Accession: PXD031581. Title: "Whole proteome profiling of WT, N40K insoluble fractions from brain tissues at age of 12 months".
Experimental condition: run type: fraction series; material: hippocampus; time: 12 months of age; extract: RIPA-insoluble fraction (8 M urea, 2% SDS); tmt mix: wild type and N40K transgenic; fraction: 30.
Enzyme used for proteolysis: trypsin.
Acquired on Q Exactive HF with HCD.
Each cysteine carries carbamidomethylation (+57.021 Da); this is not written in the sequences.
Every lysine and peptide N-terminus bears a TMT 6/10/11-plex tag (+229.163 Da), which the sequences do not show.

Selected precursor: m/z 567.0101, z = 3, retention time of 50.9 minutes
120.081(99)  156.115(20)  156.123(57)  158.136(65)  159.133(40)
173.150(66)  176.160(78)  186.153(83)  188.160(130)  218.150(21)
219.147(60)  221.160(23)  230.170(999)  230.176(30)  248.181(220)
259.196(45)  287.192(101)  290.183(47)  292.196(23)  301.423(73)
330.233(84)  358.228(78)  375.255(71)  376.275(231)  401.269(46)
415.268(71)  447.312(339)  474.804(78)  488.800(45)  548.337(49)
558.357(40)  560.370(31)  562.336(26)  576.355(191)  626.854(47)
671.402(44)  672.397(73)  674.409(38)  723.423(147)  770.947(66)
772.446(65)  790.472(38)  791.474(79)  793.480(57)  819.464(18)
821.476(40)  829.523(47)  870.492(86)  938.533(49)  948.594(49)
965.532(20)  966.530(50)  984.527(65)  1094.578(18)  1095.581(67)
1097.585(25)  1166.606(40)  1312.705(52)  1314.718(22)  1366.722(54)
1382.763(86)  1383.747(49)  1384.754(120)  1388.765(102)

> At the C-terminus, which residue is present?
The residue is lysine (K).

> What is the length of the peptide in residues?
Residues: 9.

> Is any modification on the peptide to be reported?
None to report.

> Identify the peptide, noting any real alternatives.
GAKNFFEAK, probability 0.99

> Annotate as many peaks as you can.
intact tag 230.17; y2 447.31; y1 376.28; y3 576.36; y4 723.42; b1 287.19; imm. F 120.08; y5 870.49; a2 330.23; b2 358.23; b4^2+ 415.27; y6 984.53; y6-H2O 966.53; b7^2+ 626.85; b4 829.52; b5^2+ 488.80; a1 259.20; y7^2+ 671.40; b6^2+ 562.34